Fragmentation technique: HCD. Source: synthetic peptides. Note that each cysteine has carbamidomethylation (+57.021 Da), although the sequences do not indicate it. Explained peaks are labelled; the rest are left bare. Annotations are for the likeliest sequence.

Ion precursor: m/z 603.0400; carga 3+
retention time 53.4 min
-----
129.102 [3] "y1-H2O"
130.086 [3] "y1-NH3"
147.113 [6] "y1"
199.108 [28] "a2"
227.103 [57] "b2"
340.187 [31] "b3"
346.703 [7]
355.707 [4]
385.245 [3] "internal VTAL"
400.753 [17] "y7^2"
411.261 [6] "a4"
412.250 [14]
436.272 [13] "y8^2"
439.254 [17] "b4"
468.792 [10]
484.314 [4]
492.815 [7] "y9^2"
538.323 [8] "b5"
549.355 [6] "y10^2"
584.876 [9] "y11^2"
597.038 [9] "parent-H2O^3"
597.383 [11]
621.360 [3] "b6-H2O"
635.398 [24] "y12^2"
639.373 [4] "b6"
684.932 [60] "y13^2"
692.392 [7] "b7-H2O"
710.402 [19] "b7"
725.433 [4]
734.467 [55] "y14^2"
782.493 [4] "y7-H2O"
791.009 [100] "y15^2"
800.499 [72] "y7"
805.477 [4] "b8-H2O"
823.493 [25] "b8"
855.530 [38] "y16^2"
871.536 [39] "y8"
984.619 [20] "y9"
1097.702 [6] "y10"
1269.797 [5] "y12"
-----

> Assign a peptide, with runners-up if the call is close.
PELVVTALLAPSRLSLK (99%)

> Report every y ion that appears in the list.
y1, y7, y8, y9, y10, y11, y12, y13, y14, y15 and y16.

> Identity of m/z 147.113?
The identity of the m/z 147.113 peak is y1: the last residue (K), charge 1+.

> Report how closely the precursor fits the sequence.
Calculated m/z: 603.0399; error: +0.2 ppm.